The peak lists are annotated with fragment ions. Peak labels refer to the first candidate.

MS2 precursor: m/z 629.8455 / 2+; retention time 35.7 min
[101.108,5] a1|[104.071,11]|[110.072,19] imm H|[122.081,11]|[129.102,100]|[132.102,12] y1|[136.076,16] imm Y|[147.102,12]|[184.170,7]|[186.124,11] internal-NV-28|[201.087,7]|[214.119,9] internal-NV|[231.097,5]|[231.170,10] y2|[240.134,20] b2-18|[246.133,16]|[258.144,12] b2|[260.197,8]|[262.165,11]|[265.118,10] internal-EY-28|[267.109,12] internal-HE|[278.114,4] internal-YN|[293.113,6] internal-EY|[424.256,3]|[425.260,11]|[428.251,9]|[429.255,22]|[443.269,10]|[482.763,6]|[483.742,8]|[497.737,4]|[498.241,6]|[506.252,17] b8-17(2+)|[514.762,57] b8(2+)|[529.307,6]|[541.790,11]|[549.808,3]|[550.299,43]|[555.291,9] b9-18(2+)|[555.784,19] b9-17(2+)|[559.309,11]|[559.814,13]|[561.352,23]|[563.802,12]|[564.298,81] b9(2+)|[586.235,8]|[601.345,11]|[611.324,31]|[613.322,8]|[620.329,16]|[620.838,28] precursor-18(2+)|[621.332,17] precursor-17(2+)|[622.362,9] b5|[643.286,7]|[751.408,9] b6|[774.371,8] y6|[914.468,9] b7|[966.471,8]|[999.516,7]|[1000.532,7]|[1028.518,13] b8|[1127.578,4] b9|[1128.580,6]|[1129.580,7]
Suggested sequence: KEKVHEYNVL
Certainty: very high
Mods: none
Elemental formula: C57H91N15O17
Monoisotopic mass: 1257.6717 Da
Share of listed intensity explained: 46%
Cleavages seen: 7 of 9
Protein: Alpha-2-macroglobulin receptor-associated protein (LRPAP1, P30533)
Species: Homo sapiens

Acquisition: In terms of species, the sample is from Homo sapiens. Sample conditions: strain: HMy2.C1R transfected with HLA-B*40:02; material: B lymphoblastoid cells; extract: HLA class I-bound peptides (W6/32 immunoaffinity, acid elution). A protease was not used on the sample before the peptides were measured. Fragmentation was carried out by HCD, with Q Exactive as the instrument.